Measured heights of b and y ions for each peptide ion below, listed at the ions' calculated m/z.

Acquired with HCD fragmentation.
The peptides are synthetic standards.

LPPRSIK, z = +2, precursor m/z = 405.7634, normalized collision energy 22
147.1128[8] y1
211.1441[29] b2
300.6950[2] y5 2+
349.2214[100] y6 2+
600.3828[90] y5
664.4141[10] b6
697.4355[15] y6

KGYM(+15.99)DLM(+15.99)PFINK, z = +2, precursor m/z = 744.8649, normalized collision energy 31
147.1128[47] y1
186.1237[11] b2
261.1557[100] y2
349.1870[8] b3
374.2398[29] y3
436.1880[27] b7 2+
611.2494[11] b5
618.3610[51] y5
724.3334[17] b6
765.3964[9] y6
871.3688[75] b7
878.4804[8] y7
993.5074[9] y8
1115.4900[19] b9
1228.5741[17] b10
1360.6276[12] y11

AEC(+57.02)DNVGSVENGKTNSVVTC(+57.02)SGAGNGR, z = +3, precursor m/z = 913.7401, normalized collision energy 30
175.1190[8] y1
201.0870[14] b2
232.1404[3] y2
346.1833[2] y3
361.1176[15] b3
389.6667[2] y8 2+
403.2048[14] y4
440.1905[6] y9 2+
474.2419[7] y5
476.1446[11] b4
531.2634[25] y6
590.1875[16] b5
618.2954[33] y7
689.2559[32] b6
746.2774[3] b7
754.3677[6] y15 2+
778.3260[45] y8
782.8785[33] y16 2+
833.3094[2] b8
839.8999[2] y17 2+
879.3737[100] y9
881.3890[17] b17 2+
904.4212[3] y18 2+
932.3778[2] b9
978.4421[73] y10
997.4714[6] y20 2+
1025.9822[14] y21 2+
1075.5164[6] y22 2+
1077.5106[20] y11
1164.5426[14] y12
1278.5856[12] y13
1379.6332[17] y14
1564.7496[5] y16

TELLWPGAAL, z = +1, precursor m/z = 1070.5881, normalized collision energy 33
132.1019[1] y1
203.1390[3] y2
231.0975[31] b2
274.1761[3] y3
331.1976[3] y4
344.1816[71] b3
428.2504[100] y5
457.2657[16] b4
614.3297[18] y6
643.3450[13] b5
740.3978[3] b6

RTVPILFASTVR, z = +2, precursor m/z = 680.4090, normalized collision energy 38
175.1190[100] y1
258.1561[11] b2
274.1874[10] y2
340.7263[7] b6 2+
357.2245[19] b3
375.2350[4] y3
414.2605[9] b7 2+
449.7791[4] b8 2+
462.2671[7] y4
502.3004[7] y9 2+
533.3042[13] y5
567.3613[32] b5
793.4567[26] y7
827.5138[24] b7
898.5509[12] b8
906.5407[8] y8
985.5829[17] b9
1003.5935[94] y9
1086.6306[16] b10
1102.6619[28] y10
1185.6990[13] b11
1203.7096[34] y11

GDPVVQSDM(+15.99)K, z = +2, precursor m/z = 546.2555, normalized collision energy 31
147.1128[18] y1
173.0557[5] b2
270.1085[13] b3
294.1482[16] y2
369.1768[10] b4
460.2313[100] y8 2+
468.2453[8] b5
496.2072[13] y4
624.2657[14] y5
723.3342[47] y6
822.4026[12] y7
919.4553[8] y8

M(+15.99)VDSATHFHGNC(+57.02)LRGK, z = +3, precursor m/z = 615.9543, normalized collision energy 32
147.1128[4] y1
247.1111[15] b2
360.2354[3] y3
362.1380[5] b3
402.7109[4] y7 2+
471.2403[10] y8 2+
473.3195[3] y4
544.7745[6] y9 2+
613.3040[12] y10 2+
633.3501[4] y5
663.8278[14] y11 2+
699.3464[7] y12 2+
742.8624[32] y13 2+
747.3930[5] y6
800.3759[100] y14 2+
804.4145[21] y7
849.9101[20] y15 2+
941.4734[21] y8
1088.5417[10] y9

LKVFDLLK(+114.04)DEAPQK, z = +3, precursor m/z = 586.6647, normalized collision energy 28
147.1128[16] y1
242.1863[33] b2
275.1714[3] y2
341.2547[11] b3
372.2242[63] y3
443.2613[30] y4
465.2380[56] y7 2+
488.3231[5] b4
521.7800[24] y8 2+
536.3317[11] b8 2+
572.3038[26] y5
578.3220[17] y9 2+
593.8452[7] b9 2+
603.3501[23] b5
635.8355[13] y10 2+
658.3665[5] b10 2+
687.3308[100] y6
693.8850[11] b11 2+
709.3698[28] y11 2+
716.4341[44] b6
742.4114[5] b12 2+
758.9039[66] y12 2+
806.4407[5] b13 2+
822.9514[29] y13 2+
829.5182[33] b7
929.4687[51] y7
1042.5527[14] y8
1155.6368[3] y9
1270.6637[6] y10

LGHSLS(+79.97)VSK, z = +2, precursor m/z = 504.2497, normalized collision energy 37
147.1128[87] y1
171.1128[13] b2
234.1448[100] y2
308.1717[73] b3
333.2133[29] y3
395.2037[33] b4
419.1969[5] y7 2+
447.7077[2] y8 2+
500.2116[2] y4
508.2878[10] b5
700.3277[5] y6
894.4081[2] y8

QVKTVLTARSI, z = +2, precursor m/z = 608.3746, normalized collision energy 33
132.1019[5] y1
219.1339[2] y2
228.1343[14] b2
356.2292[2] b3
375.2350[5] y3
421.2607[3] b8 2+
446.2722[13] y4
457.2769[5] b4
494.8111[34] y9 2+
542.8273[15] b10 2+
544.3453[4] y10 2+
547.3198[48] y5
556.3453[4] b5
660.4039[75] y6
669.4294[1] b6
759.4723[58] y7
770.4771[2] b7
860.5200[100] y8
988.6149[71] y9

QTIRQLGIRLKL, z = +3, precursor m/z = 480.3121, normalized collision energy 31
132.1019[66] y1
230.1135[6] b2
260.1969[14] y2
314.1823[4] b5 2+
350.2474[6] y6 2+
373.2809[4] y3
499.2987[19] b4
529.3820[10] y4
533.8276[8] b9 2+
548.8693[28] y9 2+
590.3697[22] b10 2+
605.4113[80] y10 2+
627.3573[12] b5
642.4661[14] y5
654.4172[82] b11 2+
655.9352[100] y11 2+
699.4875[71] y6
812.5717[8] y7